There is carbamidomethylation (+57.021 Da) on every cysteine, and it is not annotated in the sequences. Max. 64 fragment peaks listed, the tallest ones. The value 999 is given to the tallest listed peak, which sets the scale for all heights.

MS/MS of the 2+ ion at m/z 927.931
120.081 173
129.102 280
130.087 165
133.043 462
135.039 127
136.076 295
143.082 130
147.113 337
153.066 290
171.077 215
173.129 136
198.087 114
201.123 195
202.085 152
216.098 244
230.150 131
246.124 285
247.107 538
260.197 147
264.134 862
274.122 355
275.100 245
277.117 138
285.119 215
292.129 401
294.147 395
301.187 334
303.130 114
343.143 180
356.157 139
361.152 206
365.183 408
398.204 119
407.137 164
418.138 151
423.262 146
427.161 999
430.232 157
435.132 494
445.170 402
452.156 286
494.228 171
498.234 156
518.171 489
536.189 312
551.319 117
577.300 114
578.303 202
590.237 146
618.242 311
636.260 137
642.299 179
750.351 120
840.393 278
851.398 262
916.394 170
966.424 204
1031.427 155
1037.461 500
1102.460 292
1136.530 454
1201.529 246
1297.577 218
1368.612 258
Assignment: LSNTAADDNICEQYLK
Estimated probability: 90%
Other contenders: nothing close
Chemical formula: C77H123N21O30S | Share of listed intensity explained: 19% | Bond coverage: 8 of 15 | Protein match: Solute carrier family 12 member 9 (LOC118280571, A0A9R0DXR0) | Species: Spodoptera frugiperda
Labelled peaks: {"y1 +K": 147.113, "y2 +L": 260.197, "y3 +Y": 423.262, "y4 +Q": 551.319, "y6 +CE": 840.393, "y10": 1297.577, "y11 +A": 1368.612, "b2 +LS": 201.123, "y1-H2O": 129.102, "y1-NH3": 130.087, "b4-H2O": 398.204, "a2": 173.129, "imm(C(cam))": 133.043, "imm(Y)": 136.076}

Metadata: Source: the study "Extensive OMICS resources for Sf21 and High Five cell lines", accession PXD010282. The study covers Spodoptera frugiperda and Trichoplusia ni. Experimental condition: strain: Sf21; material: cells; extract: tryptic peptides, high pH reversed-phase prefractionated; method: MaxQuant Andromeda peak list, HCD FTMS. Protease for the digest: trypsin. The peak lists were processed by MaxQuant, which moves fragments of known charge to their 1+ m/z.